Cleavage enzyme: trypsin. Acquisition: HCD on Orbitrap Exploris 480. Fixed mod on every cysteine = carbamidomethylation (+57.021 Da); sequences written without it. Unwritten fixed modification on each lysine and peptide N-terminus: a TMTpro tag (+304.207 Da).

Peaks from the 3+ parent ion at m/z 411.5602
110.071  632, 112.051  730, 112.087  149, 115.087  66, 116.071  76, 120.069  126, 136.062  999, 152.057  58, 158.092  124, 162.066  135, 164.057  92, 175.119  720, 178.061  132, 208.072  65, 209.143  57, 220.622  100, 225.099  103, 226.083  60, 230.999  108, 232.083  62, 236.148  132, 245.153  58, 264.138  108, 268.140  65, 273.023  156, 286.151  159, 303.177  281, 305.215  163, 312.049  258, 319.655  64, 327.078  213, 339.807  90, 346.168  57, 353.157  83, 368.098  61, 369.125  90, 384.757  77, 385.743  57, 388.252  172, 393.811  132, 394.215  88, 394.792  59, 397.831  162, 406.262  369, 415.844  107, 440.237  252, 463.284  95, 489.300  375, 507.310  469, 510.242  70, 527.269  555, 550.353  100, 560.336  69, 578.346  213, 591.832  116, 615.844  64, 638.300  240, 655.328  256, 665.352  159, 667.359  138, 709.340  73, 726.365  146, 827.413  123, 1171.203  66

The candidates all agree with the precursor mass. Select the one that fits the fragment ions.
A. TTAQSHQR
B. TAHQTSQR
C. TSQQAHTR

(A)

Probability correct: 99%
Assigned peaks:
175.119  y1
303.177  y2
440.237  y3
220.622  y3 2+
527.269  y4
264.138  y4 2+
655.328  y5
726.365  y6
827.413  y7
406.262  b1
507.310  b2
578.346  b3
158.092  y1-NH3
286.151  y2-NH3
510.242  y4-NH3
638.300  y5-NH3
319.655  y5-NH3 2+
709.340  y6-NH3
489.300  b2-H2O
560.336  b3-H2O
550.353  a3
225.099  internal-SH
353.157  internal-QSH
110.071  immonium H
112.087  immonium R-NH3
305.215  intact tag